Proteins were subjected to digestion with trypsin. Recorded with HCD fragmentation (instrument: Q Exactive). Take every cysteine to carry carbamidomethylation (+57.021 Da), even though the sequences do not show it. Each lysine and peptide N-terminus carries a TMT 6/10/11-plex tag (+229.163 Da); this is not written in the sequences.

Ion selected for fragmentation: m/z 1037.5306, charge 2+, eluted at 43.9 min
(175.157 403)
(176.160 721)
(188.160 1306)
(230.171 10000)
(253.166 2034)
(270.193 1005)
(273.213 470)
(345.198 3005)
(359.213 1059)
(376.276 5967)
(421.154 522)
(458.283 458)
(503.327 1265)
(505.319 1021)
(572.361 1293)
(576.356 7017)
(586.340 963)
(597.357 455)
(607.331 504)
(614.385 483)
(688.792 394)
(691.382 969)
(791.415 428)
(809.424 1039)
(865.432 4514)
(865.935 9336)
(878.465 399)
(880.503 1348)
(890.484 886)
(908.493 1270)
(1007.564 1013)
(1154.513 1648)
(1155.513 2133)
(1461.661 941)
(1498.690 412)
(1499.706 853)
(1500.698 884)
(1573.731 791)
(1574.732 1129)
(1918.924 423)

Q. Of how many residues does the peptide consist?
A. 12 residues in total.

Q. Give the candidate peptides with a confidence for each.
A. DIRPYCYWDAEK (99%)

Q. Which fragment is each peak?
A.
intact tag 230.171
b1 345.198
y1 376.276
int(PYC) 421.154
b2 458.283
y2 505.319
y3 576.356
b3-NH3 597.357
b3 614.385
y4 691.382
y11++ 865.432
y11++ isotope 865.935
b9 1498.690

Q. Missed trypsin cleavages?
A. Zero.

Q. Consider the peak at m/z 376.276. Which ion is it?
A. Ion: y1. m/z: 376.276. Corresponds to the last residue (K), charge 1+.

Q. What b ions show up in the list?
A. b1, b2, b3 and b9.

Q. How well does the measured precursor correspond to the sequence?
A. The calculated m/z comes out at 1037.5270, for an error of +3.4 ppm.